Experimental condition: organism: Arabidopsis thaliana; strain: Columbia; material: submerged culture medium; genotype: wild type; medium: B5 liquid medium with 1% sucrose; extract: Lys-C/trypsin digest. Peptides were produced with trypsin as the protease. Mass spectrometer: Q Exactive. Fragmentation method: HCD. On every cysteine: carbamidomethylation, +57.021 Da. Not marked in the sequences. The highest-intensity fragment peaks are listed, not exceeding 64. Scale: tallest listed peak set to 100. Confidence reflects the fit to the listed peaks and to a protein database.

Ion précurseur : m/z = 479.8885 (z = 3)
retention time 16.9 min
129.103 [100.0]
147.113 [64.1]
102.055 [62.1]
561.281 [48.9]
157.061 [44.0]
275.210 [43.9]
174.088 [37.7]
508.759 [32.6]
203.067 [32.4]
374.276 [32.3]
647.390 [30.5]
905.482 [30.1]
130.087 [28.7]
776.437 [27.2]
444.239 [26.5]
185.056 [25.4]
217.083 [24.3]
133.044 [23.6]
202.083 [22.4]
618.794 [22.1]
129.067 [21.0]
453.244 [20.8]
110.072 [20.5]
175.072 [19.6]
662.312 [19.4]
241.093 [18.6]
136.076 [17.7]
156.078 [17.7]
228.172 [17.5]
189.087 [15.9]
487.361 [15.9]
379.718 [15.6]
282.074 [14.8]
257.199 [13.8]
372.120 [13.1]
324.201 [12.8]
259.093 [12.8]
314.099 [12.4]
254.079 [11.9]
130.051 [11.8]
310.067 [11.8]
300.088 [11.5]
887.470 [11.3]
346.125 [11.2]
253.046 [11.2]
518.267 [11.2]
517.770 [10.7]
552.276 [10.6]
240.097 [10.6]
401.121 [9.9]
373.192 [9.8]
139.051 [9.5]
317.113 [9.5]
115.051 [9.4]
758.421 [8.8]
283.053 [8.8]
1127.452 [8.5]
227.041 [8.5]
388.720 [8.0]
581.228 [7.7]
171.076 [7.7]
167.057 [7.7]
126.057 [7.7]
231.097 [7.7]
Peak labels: 147.113 y1; 275.210 y2; 374.276 y3; 487.361 y4; 647.390 y5; 324.201 y5^2; 776.437 y6; 388.720 y6^2; 905.482 y7; 453.244 y7^2; 517.770 y8^2; 561.281 y9^2; 618.794 y10^2; 662.312 y11^2; 202.083 b2; 317.113 b3; 129.103 y1-18; 130.087 y1-17; 257.199 y2-18; 758.421 y6-18; 379.718 y6-18^2; 887.470 y7-18; 444.239 y7-18^2; 508.759 y8-18^2; 552.276 y9-18^2; 185.056 b2-17; 300.088 b3-17; 174.088 a2; 175.072 internal SD-28; 189.087 internal SE-28; 203.067 internal SD; 217.083 internal SE; 228.172 internal VK; 231.097 internal EE-28; 259.093 internal EE; 346.125 internal SEE; 373.192 internal CLV; 102.055 E immonium; 133.044 C(cam) immonium; 518.267 y8^2+i
Putative peptide: NSDSEEECLVKK
Estimated confidence: confident, 99%
Mods: only the fixed ones
Share of listed intensity explained: 75%